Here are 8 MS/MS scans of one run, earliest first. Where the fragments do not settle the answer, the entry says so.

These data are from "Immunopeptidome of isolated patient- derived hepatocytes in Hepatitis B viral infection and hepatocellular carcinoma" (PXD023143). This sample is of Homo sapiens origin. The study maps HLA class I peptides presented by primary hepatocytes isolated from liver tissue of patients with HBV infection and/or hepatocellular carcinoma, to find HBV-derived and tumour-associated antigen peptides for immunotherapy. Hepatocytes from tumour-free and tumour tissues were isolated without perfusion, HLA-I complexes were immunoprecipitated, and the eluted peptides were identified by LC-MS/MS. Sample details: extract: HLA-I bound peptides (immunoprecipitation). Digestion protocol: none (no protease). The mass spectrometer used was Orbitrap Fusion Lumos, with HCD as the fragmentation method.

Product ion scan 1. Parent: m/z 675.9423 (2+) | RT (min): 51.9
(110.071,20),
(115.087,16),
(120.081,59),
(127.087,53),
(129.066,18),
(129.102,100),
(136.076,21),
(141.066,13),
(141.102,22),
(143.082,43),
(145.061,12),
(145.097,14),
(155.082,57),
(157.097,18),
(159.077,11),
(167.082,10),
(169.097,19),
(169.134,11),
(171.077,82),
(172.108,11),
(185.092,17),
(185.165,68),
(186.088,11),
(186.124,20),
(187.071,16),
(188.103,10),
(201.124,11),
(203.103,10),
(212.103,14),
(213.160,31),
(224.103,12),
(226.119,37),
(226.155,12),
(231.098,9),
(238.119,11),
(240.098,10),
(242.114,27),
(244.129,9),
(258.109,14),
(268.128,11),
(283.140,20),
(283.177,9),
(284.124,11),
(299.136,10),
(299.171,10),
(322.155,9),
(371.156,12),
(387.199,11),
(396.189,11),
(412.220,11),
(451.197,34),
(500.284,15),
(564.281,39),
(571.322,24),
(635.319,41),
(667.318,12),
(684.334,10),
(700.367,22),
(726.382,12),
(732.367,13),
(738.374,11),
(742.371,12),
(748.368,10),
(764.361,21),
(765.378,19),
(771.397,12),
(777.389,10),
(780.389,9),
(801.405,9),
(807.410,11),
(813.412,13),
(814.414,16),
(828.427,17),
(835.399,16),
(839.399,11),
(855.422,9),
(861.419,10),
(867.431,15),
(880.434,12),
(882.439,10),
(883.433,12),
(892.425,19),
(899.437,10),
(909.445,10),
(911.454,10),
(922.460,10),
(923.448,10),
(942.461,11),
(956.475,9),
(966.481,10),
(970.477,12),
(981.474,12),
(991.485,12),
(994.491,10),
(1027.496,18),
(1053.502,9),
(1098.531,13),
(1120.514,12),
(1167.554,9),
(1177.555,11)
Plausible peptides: none found

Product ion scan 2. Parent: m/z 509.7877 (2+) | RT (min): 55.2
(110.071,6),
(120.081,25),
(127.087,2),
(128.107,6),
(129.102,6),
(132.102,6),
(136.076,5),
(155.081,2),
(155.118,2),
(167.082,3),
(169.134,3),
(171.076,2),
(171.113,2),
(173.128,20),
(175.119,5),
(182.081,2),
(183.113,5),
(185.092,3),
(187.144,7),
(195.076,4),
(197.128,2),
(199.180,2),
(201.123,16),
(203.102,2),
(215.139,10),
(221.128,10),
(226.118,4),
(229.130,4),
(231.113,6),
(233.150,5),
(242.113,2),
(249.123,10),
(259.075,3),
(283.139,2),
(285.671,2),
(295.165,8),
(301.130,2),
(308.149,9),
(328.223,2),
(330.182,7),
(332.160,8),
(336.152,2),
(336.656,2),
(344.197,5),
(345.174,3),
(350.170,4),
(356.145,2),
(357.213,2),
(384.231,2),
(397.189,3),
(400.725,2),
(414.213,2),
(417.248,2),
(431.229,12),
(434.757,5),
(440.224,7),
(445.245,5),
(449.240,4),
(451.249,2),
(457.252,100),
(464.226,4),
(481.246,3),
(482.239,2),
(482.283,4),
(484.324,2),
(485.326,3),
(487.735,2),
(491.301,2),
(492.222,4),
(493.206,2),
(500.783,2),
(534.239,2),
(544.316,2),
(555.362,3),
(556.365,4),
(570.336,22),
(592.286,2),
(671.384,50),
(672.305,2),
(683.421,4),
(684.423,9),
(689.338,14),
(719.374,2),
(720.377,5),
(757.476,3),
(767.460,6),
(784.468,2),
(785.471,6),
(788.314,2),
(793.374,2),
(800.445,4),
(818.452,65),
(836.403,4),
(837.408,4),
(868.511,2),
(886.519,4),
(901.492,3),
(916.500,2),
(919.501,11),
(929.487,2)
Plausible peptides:
1. VTFTIPANR (0.95)
Cleavages seen: 6 of 8
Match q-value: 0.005
Order taken from the database: P6-N8
Interpreted peaks: y4 (457.252), y7 (818.452), y6 (671.384), F immonium (120.081), y5 (570.336), a2 (173.128), b2 (201.123), b4-18 (431.229), y8 (919.501), int TF (249.123), int TF-28 (221.128), int TI (215.139), int TFT-18 (332.160), int TI-28 (187.144), b3-18 (330.182), y4-17 (440.224), int TF-18 (231.113), b2-18 (183.113), y1 (175.119), b4 (449.240), y7-18 (800.445), int TFT (350.170), y4^2+ (229.130), y8-18 (901.492), y8-18^2+ (451.249), b5-18 (544.316), y5^2+ (285.671), int PAN (283.139), int TI-18 (197.128), precursor-18^2+ (500.783), y7-18^2+ (400.725)
Probably mixed in: TRLLAQTTL (2+, m/z 508.81): y1 (132.102), y2 (233.150), b4 (484.324), b5 (555.362), b6 (683.421), b7 (784.468)

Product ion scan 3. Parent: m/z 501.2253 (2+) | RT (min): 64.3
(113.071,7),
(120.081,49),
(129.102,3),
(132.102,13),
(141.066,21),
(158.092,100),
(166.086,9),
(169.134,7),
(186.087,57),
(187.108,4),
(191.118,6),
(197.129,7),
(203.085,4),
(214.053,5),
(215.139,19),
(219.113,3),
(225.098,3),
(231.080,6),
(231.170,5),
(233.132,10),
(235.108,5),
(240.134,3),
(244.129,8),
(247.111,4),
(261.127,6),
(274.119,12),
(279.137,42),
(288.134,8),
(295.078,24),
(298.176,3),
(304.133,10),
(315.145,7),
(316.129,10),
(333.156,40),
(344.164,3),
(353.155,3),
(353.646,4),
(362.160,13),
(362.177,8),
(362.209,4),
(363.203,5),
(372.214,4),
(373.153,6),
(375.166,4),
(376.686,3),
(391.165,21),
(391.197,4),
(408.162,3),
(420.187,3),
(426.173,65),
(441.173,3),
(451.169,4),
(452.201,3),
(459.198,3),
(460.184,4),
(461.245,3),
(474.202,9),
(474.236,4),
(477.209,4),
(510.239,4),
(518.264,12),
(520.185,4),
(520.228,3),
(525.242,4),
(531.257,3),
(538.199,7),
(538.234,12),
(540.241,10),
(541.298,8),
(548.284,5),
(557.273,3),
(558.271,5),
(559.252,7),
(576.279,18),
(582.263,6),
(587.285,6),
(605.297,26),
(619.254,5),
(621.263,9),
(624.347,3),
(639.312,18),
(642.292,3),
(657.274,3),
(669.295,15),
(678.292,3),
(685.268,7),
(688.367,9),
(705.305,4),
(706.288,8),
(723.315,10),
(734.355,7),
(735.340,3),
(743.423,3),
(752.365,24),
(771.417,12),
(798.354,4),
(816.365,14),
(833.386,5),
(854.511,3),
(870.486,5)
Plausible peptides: no peptide assigned

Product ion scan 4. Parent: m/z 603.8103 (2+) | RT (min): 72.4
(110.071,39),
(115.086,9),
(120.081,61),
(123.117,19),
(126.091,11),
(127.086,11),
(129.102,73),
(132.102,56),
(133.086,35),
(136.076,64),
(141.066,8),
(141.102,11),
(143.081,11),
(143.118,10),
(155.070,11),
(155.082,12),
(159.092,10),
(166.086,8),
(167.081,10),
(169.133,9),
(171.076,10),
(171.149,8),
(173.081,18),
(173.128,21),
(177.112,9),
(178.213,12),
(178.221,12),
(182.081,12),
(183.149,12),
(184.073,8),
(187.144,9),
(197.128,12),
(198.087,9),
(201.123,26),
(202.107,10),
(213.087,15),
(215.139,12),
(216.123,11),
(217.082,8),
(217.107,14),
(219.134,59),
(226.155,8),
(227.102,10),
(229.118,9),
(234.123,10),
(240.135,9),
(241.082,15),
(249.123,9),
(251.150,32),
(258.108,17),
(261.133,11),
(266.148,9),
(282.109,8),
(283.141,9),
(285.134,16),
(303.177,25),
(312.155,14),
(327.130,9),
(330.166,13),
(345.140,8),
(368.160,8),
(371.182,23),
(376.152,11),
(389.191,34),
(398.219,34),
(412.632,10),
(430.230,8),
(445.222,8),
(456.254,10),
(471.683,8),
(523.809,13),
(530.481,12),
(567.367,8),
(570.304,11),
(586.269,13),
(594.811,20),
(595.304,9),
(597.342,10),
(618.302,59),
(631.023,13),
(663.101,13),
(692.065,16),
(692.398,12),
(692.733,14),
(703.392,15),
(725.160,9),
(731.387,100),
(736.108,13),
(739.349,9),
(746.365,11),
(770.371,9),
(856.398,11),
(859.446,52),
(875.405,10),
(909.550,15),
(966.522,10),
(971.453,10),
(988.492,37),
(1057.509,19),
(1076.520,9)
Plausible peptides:
1. IHFYGLQESL (0.98)
Cleavages seen: 7 of 9
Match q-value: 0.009
Order taken from the database: I1-H2, Y4-G5
Interpreted peaks: b6 (731.387), Y immonium (136.076), F immonium (120.081), y2 (219.134), b5 (618.302), y1 (132.102), b7 (859.446), H immonium (110.071), b8 (988.492), b3 (398.219), b2 (251.150), y2-18 (201.123), precursor-18^2+ (594.811), b9-18 (1057.509), int QE (258.108), int HF (285.134), a6 (703.392), y3-18 (330.166), b8-17 (971.453), precursor-17^2+ (595.304), int QES-18 (327.130), int FYG (368.160), int QES (345.140), int ES (217.082), b7^2+ (430.230)

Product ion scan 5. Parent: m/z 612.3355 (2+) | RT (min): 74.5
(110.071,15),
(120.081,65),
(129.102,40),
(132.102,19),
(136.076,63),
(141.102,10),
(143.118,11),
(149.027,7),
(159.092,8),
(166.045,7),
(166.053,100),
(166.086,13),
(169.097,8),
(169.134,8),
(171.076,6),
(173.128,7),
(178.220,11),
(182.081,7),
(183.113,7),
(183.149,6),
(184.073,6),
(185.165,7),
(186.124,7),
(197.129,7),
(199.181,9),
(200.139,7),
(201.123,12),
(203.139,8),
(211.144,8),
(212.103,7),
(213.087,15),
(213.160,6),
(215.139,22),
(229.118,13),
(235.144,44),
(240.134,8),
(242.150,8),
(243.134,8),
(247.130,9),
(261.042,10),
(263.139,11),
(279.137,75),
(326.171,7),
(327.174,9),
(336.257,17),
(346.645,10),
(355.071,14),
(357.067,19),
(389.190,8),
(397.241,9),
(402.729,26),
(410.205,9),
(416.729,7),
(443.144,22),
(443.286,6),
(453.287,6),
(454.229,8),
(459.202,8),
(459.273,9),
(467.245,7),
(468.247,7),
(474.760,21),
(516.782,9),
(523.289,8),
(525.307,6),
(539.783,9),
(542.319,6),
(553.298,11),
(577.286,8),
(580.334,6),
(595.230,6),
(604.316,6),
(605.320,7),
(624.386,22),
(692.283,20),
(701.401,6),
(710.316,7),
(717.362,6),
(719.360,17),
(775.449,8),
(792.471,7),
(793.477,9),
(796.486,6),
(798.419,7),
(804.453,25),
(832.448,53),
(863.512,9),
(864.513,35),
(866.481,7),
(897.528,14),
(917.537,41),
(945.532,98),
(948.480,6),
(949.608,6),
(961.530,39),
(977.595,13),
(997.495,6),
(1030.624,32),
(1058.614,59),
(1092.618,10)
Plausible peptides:
1. YVWRNIILM[Oxidation] (0.95)
Cleavages seen: 7 of 8
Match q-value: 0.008
Order taken from the database: Y1-V2
Interpreted peaks: y1 (166.053), b7 (945.532), y2 (279.137), Y immonium (136.076), b8 (1058.614), b6 (832.448), a2 (235.144), a7 (917.537), y7 (961.530), a8 (1030.624), a6 (804.453), y2-64 (215.139), b5 (719.360), y7-64 (897.528), b2 (263.139), y6 (775.449), W immonium (159.092), b4 (605.320), b6^2+ (416.729), precursor-64^2+ (580.334)

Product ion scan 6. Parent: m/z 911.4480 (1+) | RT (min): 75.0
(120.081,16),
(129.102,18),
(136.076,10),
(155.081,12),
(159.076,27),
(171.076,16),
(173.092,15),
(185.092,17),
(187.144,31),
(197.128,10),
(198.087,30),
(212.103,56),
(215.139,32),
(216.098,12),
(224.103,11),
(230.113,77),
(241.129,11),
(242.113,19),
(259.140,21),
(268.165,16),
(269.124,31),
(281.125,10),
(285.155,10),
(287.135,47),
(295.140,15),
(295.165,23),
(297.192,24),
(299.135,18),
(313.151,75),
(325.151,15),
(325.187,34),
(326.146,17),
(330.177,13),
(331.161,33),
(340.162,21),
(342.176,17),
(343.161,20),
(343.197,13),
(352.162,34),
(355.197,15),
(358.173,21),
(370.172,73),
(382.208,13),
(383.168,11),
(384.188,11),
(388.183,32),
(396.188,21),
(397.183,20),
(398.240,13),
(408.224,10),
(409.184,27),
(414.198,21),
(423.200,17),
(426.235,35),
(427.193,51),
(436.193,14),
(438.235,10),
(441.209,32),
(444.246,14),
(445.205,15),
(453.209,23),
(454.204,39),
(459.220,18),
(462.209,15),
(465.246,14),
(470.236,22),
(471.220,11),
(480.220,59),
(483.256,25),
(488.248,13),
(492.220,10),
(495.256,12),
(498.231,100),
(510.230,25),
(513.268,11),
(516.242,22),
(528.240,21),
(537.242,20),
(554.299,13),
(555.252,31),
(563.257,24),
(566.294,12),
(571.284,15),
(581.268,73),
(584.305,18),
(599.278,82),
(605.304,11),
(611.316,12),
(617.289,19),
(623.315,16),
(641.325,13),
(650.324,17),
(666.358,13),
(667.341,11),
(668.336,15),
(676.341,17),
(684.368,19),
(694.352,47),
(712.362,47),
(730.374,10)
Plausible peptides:
1. GTGATGATLY (0.95)
Cleavages seen: 8 of 9
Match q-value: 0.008
Order taken from the database: G1-T2
Interpreted peaks: b7-18 (498.231), b8-18 (599.278), int TGA (230.113), b5-18 (370.172), int TGA-18 (212.103), b6-18 (427.193), b4 (287.135), b9-18 (712.362), int TGAT (331.161), b5 (388.183), b2 (159.076), y2 (295.165), b7 (516.242), a4 (259.140), b8 (617.289), b6 (445.205), int GATL (343.197), a7 (488.248), b3 (216.098), b9 (730.374), Y immonium (136.076)

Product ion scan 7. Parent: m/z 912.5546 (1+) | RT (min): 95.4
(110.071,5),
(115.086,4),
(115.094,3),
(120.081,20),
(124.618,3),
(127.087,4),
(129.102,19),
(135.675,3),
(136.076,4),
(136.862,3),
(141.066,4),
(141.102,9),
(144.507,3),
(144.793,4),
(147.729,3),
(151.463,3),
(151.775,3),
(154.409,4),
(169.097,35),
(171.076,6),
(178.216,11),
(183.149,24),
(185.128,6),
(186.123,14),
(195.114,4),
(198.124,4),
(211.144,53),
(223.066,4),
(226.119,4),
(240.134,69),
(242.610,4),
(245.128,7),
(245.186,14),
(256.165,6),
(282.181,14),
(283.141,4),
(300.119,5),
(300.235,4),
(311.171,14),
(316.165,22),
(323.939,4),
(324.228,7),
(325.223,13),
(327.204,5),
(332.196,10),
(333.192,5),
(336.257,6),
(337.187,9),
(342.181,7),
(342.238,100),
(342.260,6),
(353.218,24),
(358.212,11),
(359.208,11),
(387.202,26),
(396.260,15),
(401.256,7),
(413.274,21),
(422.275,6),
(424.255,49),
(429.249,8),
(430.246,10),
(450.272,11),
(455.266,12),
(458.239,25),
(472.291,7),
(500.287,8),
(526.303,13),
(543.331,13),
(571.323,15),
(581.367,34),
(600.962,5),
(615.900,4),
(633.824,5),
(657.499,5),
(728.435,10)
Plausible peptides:
1. IAFPAAPLL (0.95)
Cleavages seen: 6 of 8
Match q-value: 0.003
Order taken from the database: I1-A2
Interpreted peaks: y3 (342.238), int PAA (240.134), y6 (581.367), int AFPA (387.202), int AAPL (353.218), int AFP (316.165), y4 (413.274), F immonium (120.081), b6 (571.323), y2 (245.186), int APL (282.181), a6 (543.331), int PAAPL (450.272), b3 (332.196), y7 (728.435), int PAAP (337.187), b4 (429.249), b5 (500.287), a4 (401.256), a5 (472.291), y3-18 (324.228), b2 (185.128)

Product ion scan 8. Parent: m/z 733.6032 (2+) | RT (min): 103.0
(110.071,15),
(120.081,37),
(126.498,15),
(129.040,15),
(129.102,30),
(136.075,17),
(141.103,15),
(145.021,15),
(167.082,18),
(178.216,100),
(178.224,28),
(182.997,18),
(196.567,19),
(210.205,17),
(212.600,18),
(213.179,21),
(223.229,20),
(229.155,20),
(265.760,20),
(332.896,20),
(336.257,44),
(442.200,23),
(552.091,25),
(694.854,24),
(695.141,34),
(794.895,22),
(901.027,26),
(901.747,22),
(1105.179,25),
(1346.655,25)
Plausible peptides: unknown